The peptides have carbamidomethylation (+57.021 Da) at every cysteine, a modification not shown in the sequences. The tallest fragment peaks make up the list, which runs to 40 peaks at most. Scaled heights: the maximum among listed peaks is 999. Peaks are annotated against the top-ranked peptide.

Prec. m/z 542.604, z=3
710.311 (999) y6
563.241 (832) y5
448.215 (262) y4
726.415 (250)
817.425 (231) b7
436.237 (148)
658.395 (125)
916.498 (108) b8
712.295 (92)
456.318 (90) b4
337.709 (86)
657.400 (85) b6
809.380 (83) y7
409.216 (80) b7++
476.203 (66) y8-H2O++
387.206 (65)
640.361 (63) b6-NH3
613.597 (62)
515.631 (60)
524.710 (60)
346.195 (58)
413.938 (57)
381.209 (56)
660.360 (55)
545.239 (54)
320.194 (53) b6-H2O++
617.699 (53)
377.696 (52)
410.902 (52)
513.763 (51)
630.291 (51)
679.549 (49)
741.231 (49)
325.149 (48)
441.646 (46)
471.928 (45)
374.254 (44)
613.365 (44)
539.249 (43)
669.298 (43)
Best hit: KITISNCVFDGTDR (confidence 90%)
Mods: only the fixed ones | Molecular formula: C68H112N20O24S | Matched intensity: 61% | Cleavages seen: 6 of 13 | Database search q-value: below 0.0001 | Protein match: Polygalacturonase (BKM63_19770, A0A1J7CF78) | Protein's organism: Flavobacterium johnsoniae | Precursor neutral mass: 1624.790 Da | Order taken from the database: K1-I4, S5-N6, G11-R14

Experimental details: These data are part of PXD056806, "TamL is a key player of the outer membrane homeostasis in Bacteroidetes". The material is from Flavobacterium johnsoniae. The sample was digested using trypsin. Spectra were acquired on timsTOF Pro.